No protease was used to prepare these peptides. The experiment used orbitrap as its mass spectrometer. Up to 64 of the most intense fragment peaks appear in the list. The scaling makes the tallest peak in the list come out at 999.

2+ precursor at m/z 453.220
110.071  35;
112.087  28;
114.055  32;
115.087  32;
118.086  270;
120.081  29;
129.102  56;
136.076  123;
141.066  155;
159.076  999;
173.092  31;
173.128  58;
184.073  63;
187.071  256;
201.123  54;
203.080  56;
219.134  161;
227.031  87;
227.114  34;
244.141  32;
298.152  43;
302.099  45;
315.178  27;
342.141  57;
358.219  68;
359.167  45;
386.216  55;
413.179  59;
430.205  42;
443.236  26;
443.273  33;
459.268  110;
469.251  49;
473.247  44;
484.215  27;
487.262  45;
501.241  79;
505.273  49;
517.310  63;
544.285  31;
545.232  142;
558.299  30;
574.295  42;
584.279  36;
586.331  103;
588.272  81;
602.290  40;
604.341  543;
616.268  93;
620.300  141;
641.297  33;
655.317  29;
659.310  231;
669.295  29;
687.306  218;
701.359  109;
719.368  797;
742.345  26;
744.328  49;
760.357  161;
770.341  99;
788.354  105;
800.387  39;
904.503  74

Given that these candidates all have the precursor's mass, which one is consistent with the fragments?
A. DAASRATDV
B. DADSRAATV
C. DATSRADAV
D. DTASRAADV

Candidate B. Matching the b and y ions to the spectrum gives 5 for A, 11 for B, 6 for C and 3 for D.

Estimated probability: 0.99
Peak identities:
- immonium R-NH3, 112.087
- y1, 118.086
- a2, 159.076
- internal AT, 173.092
- b2, 187.071
- y2-H2O, 201.123
- y2, 219.134
- internal SR, 244.141
- b3, 302.099
- internal SRA, 315.178
- internal DSR, 359.167
- internal SRAA, 386.216
- internal ADSR, 430.205
- y5, 517.310
- b5, 545.232
- y6-H2O, 586.331
- a6, 588.272
- y6, 604.341
- b6, 616.268
- a7, 659.310
- b7-H2O, 669.295
- b7, 687.306
- y7-H2O, 701.359
- y7, 719.368
- a8, 760.357
- b8-H2O, 770.341
- b8, 788.354